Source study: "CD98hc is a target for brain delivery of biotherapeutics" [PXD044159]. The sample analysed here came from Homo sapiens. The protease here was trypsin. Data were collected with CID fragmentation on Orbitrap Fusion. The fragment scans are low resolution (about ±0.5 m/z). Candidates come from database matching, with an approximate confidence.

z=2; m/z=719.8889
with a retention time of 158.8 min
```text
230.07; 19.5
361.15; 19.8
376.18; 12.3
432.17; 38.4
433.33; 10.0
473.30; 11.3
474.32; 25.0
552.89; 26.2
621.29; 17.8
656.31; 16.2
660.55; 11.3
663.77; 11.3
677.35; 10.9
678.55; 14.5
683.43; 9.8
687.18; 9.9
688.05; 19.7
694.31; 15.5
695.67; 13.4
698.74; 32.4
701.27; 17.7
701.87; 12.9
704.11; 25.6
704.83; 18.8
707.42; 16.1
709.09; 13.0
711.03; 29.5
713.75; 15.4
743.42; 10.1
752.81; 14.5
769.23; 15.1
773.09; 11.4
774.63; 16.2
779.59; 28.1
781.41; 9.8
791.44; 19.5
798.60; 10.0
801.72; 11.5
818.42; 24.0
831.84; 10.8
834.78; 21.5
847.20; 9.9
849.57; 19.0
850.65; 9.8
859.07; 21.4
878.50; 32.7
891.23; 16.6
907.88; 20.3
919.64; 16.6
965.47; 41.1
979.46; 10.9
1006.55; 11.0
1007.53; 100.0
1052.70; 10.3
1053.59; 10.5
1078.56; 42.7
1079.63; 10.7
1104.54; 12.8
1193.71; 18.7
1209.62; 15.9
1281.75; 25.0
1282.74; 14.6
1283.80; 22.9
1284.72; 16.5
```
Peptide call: (+229.16)-MLFSAVEWAR, probability 99%
Mods: a TMT 6/10/11-plex tag on the N-terminus
Chemical formula: C64[13C]4H104N15[15N]O16S
Matched intensity: 34%
Protein match: COUP transcription factor 2 (NR2F2, P24468)
Ions assigned:
361.15: b1
432.17: y3
433.33: y3 M+1
474.32: b2
621.29: b3
711.03: precursor-H2O^2
818.42: y7
878.50: b6
965.47: y8
1007.53: b7
1078.56: y9
1079.63: y9 M+1
1193.71: b8